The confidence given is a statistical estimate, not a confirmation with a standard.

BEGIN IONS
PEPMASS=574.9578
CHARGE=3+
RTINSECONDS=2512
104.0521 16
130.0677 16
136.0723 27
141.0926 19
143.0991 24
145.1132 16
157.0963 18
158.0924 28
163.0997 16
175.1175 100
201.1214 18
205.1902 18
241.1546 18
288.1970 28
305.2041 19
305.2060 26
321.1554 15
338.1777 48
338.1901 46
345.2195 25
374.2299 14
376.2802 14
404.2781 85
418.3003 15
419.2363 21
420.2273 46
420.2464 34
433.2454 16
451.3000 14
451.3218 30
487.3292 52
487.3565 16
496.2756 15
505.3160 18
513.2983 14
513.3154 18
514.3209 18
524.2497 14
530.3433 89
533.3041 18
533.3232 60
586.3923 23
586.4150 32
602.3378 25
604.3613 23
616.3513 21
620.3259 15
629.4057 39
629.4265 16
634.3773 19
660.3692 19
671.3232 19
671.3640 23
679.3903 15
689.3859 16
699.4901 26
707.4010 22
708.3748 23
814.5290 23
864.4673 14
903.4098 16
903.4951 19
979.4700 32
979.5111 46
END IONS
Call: (+304.21)-DISSITMFADYR
ID confidence: near certain
Competing matches: none
Chemical formula: C69[13C]7H119N18[15N]O24S; Mass error: -5.0 ppm; Share of listed intensity explained: 26%; Cleavages seen: 8 of 11; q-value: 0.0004; Precursor neutral mass: 1721.852 Da; Order taken from the database: T6-M7, A9-D10
Interpreted peaks: 104.0521 M immonium; 158.0924 y1-NH3; 175.1175 y1; 321.1554 y2-NH3; 338.1777 y2; 420.2464 b1; 524.2497 y4; 533.3232 b2; 602.3378 b3-H2O; 671.3232 y5; 689.3859 b4-H2O; 707.4010 b4; 903.4098 y7; 903.4951 b6-H2O

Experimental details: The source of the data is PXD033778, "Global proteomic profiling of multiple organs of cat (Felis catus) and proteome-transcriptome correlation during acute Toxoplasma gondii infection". Organism of origin: Felis catus. Sample details: time: 7 days post-infection. Protease for the digest: trypsin. Which instrument? TripleTOF 5600.